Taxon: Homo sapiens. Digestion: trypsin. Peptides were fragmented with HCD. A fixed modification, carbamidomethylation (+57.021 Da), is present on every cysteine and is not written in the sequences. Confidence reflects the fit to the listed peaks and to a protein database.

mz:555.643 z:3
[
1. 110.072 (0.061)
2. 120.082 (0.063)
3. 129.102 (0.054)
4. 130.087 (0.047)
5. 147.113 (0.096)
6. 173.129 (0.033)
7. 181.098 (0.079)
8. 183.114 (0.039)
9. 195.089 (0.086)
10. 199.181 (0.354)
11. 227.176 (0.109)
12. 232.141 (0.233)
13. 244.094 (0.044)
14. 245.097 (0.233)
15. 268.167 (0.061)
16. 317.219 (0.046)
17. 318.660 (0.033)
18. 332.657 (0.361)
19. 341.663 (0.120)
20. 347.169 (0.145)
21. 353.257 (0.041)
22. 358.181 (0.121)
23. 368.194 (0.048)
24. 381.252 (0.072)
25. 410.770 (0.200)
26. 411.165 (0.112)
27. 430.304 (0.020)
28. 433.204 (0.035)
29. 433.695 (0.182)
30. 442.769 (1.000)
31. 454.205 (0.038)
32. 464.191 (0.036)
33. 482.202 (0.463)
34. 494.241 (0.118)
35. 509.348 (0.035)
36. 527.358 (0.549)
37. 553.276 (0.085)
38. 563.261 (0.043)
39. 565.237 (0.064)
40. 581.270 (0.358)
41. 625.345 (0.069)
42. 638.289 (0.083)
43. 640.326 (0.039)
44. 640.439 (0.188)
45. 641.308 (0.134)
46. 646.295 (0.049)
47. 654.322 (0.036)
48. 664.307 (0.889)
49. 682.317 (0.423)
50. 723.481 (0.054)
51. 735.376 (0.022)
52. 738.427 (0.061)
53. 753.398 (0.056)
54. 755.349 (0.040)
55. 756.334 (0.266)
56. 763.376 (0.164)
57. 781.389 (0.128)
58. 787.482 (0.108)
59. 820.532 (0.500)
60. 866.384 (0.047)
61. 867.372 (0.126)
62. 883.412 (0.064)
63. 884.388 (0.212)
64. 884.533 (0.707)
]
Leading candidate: HGSEAVTVPM[+15.9949]IPLGLK
Match confidence: 99%
Next best: none found
Theoretical neutral mass: 1663.8967 Da
Share of listed intensity explained: 72%
Bonds covered: 12 of 15
Observed mass: 1663.907 Da
Order not fixed by the main ion series: H1-G2, S3-E4, G14-L15
Annotation:
| m/z | ion |
|---|---|
| 110.07 | Imm-H |
| 129.10 | y1-H2O |
| 130.09 | y1-NH3 |
| 147.11 | y1 |
| 195.09 | b2 |
| 245.10 | internal-PM[+15.9949] |
| 268.17 | internal-PLG |
| 317.22 | y3 |
| 332.66 | b7-H2O++ |
| 341.66 | b7++ |
| 358.18 | internal-PM[+15.9949]I |
| 381.25 | internal-IPLG |
| 410.77 | y8-CH4SO++ |
| 411.17 | b4 |
| 430.30 | y4 |
| 442.77 | y8++ |
| 454.21 | a5 |
| 464.19 | b5-H2O |
| 482.20 | b5 |
| 527.36 | y5 |
| 553.28 | a6 |
| 563.26 | b6-H2O |
| 581.27 | b6 |
| 625.35 | internal-PM[+15.9949]IPLG |
| 640.44 | y6 |
| 654.32 | a7 |
| 664.31 | b7-H2O |
| 682.32 | b7 |
| 723.48 | y7-CH4SO |
| 763.38 | b8-H2O |
| 781.39 | b8 |
| 787.48 | y7 |
| 820.53 | y8-CH4SO |
| 884.53 | y8 |